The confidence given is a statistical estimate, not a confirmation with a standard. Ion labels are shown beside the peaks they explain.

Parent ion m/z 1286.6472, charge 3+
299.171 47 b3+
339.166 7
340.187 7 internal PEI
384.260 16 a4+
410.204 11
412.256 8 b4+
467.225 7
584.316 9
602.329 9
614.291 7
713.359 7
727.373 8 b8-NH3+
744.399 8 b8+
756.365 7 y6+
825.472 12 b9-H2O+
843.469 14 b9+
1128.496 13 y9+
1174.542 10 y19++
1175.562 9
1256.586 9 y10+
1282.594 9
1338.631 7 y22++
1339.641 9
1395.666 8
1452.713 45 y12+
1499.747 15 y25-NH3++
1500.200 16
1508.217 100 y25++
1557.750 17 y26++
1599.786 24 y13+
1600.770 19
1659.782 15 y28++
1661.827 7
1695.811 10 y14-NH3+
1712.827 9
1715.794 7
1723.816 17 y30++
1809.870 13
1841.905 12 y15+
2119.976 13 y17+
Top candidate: IQGIGAGFVPEILNTEVYDEIFPVKNEEAFEYAR - 90%
Modified residues: none | Elemental formula: C178H265N41O55 | Calculated mass: 3856.9200 Da | Precursor error: -0.1 ppm | Intensity explained: 73% | Bonds covered: 14 of 33 | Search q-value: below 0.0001 | Source protein: Cysteine synthase (BATR1942_18975, A0ABN3ZKM5) | Residues: 221-254 | Neutral mass: 3856.920 Da | Order not shown by the fragments: I1-G3, G5-A6, G7-F8, P10-I12, L13-T15, E16-V17, Y18-D19, E20-I21, P23-V24, N26-E28, A29-R34

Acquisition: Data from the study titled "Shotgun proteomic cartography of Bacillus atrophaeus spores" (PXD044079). The origin of the sample is Bacillus atrophaeus ATCC 9372. Recorded for this sample: strain: ATCC 9372; material: spores; extract: SDS-PAGE single band, trypsin digest. Digestion of the proteins employed trypsin. Instrument for these spectra: Q Exactive HF.